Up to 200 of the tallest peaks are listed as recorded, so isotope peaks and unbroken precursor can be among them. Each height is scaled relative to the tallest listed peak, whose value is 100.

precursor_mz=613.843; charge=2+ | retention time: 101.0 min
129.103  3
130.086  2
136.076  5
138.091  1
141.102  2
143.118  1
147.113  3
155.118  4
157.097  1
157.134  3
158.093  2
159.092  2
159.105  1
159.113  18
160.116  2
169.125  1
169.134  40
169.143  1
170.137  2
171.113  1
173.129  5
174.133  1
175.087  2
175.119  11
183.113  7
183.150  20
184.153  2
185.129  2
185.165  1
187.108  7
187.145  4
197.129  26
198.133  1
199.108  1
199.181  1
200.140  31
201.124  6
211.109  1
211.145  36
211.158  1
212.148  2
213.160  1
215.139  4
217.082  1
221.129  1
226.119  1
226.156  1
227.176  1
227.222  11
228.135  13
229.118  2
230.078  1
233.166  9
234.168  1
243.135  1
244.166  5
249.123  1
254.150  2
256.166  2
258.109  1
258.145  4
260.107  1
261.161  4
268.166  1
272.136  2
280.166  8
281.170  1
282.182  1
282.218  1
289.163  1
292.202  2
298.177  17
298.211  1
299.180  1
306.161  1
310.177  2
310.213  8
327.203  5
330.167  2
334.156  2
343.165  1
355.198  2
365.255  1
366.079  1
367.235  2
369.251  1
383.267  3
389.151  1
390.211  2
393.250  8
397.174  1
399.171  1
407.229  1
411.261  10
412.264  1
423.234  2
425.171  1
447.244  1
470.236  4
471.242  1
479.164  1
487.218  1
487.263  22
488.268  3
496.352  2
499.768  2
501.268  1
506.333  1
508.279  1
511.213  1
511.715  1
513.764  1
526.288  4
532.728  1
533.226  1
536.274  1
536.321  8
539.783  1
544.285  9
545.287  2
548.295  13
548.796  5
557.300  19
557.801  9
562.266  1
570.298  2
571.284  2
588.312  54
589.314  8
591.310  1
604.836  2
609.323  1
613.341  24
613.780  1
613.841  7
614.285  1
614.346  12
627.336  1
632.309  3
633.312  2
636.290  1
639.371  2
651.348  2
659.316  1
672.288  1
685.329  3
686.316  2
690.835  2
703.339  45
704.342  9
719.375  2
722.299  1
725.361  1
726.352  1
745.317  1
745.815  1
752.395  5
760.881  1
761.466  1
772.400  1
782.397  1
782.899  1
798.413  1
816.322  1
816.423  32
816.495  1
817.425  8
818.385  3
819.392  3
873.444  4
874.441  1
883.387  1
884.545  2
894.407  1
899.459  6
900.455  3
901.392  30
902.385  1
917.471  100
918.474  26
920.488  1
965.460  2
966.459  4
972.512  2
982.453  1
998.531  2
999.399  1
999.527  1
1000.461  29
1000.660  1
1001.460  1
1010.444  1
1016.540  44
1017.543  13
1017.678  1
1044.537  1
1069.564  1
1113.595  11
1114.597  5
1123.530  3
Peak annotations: 917.471 y8, 588.312 y5, 703.339 y6, 1016.540 y9, 169.134 int(PV-CO), 211.145 b2, 816.423 y7, 918.474 y8 isotope, 197.129 int(PV), 487.263 y4, 183.150 a2, 557.300 y10++, 298.177 int(PVT), 1017.543 y9 isotope, 548.295 y10-H2O++, 1113.595 y10, 175.119 y1, 411.261 b4, 557.801 y10++ isotope, 704.342 y6 isotope, 817.425 y7 isotope, 589.314 y5 isotope, 310.213 b3, 393.250 b4-H2O, 280.166 int(PVT-H2O), 613.841 parent++, 183.113 int(VT-H2O), 201.124 int(VT), 899.459 y8-H2O, 173.129 int(VT-CO), 1114.597 y10 isotope, 548.796 y10-H2O++ isotope, 526.288 int(PVTLD), 470.236 y4-NH3, 215.139 int(TL), 187.145 int(TL-CO), 383.267 a4, 685.329 y6-H2O, 900.455 y8-H2O isotope, 488.268 y4 isotope, 998.531 y9-H2O, 499.768 y9-H2O++, 170.137 int(PV-CO) isotope, 571.284 y5-NH3, 604.836 parent-H2O++, 570.298 y5-H2O, 212.148 b2 isotope, 158.093 y1-NH3, 184.153 a2 isotope, 686.316 y6-NH3, 229.118 int(LD), 330.167 int(TLD), 272.136 y2-NH3, 639.371 b6, 292.202 b3-H2O, 390.211 y3, 798.413 y7-H2O, 999.527 y9-H2O isotope, 627.336 int(PVTLDT), 198.133 int(PV) isotope, 299.180 int(PVT) isotope, 171.113 int(TP-CO), 199.108 int(TP), 506.333 b5-H2O, 281.170 int(PVT-H2O) isotope, 343.165 y6-H2O++, 412.264 b4 isotope, 289.163 y2, 471.242 y4-NH3 isotope, 282.218 a3, 174.133 int(VT-CO) isotope, 217.082 int(DT)
First choice: LPVTLDTPTNR, 99%
PTMs: none
Elemental formula: C53H91N15O18
Monoisotopic mass: 1225.6667 Da
Explained intensity: 65%
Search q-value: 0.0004
Neutral mass: 1225.671 Da
Peptide ends: one end was not made by the enzyme

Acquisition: The biological source of the sample is Danio rerio. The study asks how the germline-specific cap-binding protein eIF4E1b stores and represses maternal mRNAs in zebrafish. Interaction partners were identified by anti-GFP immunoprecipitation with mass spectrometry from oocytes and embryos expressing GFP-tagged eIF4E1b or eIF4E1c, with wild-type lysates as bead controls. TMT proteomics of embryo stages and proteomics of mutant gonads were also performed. Proteins were cut into peptides with trypsin. Fragmentation was done with HCD.